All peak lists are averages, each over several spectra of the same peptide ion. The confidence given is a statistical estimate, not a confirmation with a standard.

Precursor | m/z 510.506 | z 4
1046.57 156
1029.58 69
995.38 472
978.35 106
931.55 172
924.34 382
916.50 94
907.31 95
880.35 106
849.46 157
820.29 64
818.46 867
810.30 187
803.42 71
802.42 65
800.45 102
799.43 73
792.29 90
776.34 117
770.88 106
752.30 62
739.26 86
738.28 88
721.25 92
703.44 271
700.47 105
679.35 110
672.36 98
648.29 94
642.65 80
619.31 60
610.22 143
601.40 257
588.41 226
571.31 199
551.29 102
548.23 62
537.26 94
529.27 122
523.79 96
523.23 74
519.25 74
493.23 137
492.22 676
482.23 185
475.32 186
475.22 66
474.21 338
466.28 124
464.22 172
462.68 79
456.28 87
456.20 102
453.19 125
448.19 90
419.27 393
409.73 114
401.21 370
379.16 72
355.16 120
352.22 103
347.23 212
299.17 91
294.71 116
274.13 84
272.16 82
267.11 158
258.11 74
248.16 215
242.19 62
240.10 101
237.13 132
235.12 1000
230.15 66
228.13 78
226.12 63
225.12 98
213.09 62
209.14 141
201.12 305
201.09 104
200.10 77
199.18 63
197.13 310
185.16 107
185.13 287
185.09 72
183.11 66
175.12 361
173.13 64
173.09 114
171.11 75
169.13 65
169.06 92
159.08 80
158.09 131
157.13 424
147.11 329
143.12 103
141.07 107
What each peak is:
| m/z | ion |
|---|---|
| 147.11 | y1 |
| 157.13 | a2 |
| 185.13 | b2 |
| 230.15 | y2-H2O |
| 248.16 | y2 |
| 294.71 | y5++ |
| 299.17 | b3 |
| 347.23 | y3 |
| 352.22 | y6++ |
| 409.73 | y7++ |
| 453.19 | b9-NH3++ |
| 456.28 | DLKV internal |
| 466.28 | y8++ |
| 475.32 | y4 |
| 482.23 | y18++++ |
| 523.79 | y9++ |
| 588.41 | y5 |
| 642.65 | y18+++ |
| 703.44 | y6 |
| 770.88 | y14++ |
| 800.45 | y7-H2O |
| 818.46 | y7 |
| 931.55 | y8 |
| 1046.57 | y9 |
Leading candidate: IANAEHNDGADIDDLKVTK
Assignment confidence: very strong, 99%
Modified residues: none; Theoretical neutral mass: 2037.9967 Da; Intensity explained: 30%; Cleavages seen: 13 of 18; Species: Escherichia coli

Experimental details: Material from Escherichia coli was analysed. Fragmentation was carried out by HCD.